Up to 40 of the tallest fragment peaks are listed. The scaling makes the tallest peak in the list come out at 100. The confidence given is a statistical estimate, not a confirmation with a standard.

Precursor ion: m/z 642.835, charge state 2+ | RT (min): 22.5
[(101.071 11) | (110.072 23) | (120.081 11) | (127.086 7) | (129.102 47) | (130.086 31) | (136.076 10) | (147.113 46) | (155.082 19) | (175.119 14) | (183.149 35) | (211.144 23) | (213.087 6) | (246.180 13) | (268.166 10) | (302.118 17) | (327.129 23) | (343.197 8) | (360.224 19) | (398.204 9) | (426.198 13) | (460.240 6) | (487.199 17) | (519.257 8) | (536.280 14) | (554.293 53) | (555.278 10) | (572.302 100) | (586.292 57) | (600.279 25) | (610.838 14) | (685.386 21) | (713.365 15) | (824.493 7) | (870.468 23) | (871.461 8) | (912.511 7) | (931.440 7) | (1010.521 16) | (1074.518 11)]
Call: LPGM(ox)GQIPDNVK
Probability: 99%
Other possibilities: none close
Share of listed intensity explained: 86%
Cleavages seen: 9 of 11
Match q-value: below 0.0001
Peak identities:
[(101.071 11) Imm-Q | (110.072 23) ? | (120.081 11) ? | (127.086 7) PG-CO internal | (129.102 47) y1-H2O | (130.086 31) y1-NH3 | (136.076 10) ? | (147.113 46) y1 | (155.082 19) PG internal | (175.119 14) ? | (183.149 35) a2 | (211.144 23) b2 | (213.087 6) PD internal | (246.180 13) y2 | (268.166 10) b3 | (302.118 17) PGM(ox) internal | (327.129 23) PDN internal | (343.197 8) y6²⁺ | (360.224 19) y3 | (398.204 9) ? | (426.198 13) PDNV internal | (460.240 6) ? | (487.199 17) PGM(ox)GQ internal | (519.257 8) ? | (536.280 14) b6-CH4SO | (554.293 53) y5-H2O | (555.278 10) y5-NH3 | (572.302 100) y5 | (586.292 57) y11²⁺ | (600.279 25) b6 | (610.838 14) precursor-CH4SO²⁺ | (685.386 21) y6 | (713.365 15) b7 | (824.493 7) ? | (870.468 23) y8 | (871.461 8) ? | (912.511 7) ? | (931.440 7) ? | (1010.521 16) y10-CH4SO | (1074.518 11) y10]

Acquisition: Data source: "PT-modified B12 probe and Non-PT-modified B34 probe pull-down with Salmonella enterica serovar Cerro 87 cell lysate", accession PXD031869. Species of origin: Salmonella enterica subsp. enterica serovar Cerro. Protein cleavage by trypsin. Acquisition instrument: Q Exactive.